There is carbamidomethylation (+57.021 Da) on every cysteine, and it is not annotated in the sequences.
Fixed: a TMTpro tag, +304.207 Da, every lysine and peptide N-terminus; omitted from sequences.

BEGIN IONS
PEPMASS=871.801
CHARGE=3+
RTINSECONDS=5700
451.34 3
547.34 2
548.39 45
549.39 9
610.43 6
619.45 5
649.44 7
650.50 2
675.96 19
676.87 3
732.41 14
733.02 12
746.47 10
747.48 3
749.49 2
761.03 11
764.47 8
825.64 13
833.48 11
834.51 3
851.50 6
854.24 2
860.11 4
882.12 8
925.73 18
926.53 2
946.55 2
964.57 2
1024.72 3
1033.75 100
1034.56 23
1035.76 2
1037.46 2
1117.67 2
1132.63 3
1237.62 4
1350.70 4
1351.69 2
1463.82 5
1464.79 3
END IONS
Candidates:
1) TSENWDSLLLGELSDTPK | 99%
Calculated monoisotopic mass: 2612.3831 Da | Backbone bonds with an ion: 11 of 17 | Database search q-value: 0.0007 | Species: Homo sapiens | Peptide ends: one end was not made by the enzyme | Residues whose order the peaks leave open: T1-D6, S7-L8
Marked peaks:
451.34	y1
547.34	y7++
548.39	y2
549.39	y2 M+1
649.44	y3
650.50	y3 M+1
675.96	b9++
732.41	b10++
746.47	y4-H2O
761.03	b11++
764.47	y4
825.64	b12++
833.48	y5-H2O
851.50	y5
882.12	b13++
925.73	b14++
946.55	y6-H2O
964.57	y6
1024.72	b16-H2O++
1033.75	b16++
1037.46	b6
1132.63	y8-H2O
1237.62	b8
1350.70	b9
1351.69	b9 M+1
1463.82	b10
1464.79	b10 M+1

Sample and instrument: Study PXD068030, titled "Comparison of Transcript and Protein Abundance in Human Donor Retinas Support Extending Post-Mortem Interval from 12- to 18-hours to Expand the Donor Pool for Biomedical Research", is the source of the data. The biological material was derived from Homo sapiens. Recorded for this sample: material: retina (macular punch inferior to fovea); mixed in multiplex: post-mortem interval 12 h and 18 h, 7 donors; fraction: high pH fraction 26% acetonitrile. Digestion was done with trypsin. The measurements used Orbitrap Eclipse as the mass spectrometer and CID for fragmentation. Fragment tolerance: 0.5 m/z.